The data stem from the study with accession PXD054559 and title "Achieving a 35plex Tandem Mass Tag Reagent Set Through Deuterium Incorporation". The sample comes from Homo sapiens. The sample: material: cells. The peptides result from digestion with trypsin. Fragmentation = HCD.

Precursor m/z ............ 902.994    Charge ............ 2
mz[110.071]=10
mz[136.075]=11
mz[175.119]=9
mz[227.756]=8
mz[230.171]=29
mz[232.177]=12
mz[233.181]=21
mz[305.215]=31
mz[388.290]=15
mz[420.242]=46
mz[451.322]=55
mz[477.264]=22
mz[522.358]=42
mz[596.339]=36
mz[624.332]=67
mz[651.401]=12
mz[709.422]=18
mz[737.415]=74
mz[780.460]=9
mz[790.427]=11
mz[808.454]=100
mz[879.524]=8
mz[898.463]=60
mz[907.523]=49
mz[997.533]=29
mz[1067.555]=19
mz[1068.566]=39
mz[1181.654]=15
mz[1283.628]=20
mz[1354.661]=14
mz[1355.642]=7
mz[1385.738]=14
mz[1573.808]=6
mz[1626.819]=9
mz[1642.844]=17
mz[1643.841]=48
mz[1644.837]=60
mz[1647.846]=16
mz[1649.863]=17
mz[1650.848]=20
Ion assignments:
  305.22 whole tag
  420.24 b1
  451.32 y1
  477.26 b2
  522.36 y2
  596.34 a3
  624.33 b3
  651.40 y3
  709.42 a4
  737.42 b4
  780.46 a5
  808.45 b5
  879.52 a6
  898.46 y5
  907.52 b6
  997.53 y6
  1067.56 b7
  1068.57 y7
  1181.65 y8
  1283.63 b9
  1354.66 b10
  1385.74 y10
Ranking:
#1 [+304.2071]-DGFLAVC[+57.0215]SEAK[+304.2071] [99%]
PTMs: a TMTpro tag on the N-terminus, carbamidomethylation on C7 and a TMTpro tag on K11
Monoisotopic mass: 1803.9686 Da
Bonds covered: 10 of 10
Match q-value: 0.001
Protein match: Asparagine synthetase [glutamine-hydrolyzing] (ASNS, P08243)
Protein positions: 152-162
Organism: Homo sapiens
Termini: one end was not made by the enzyme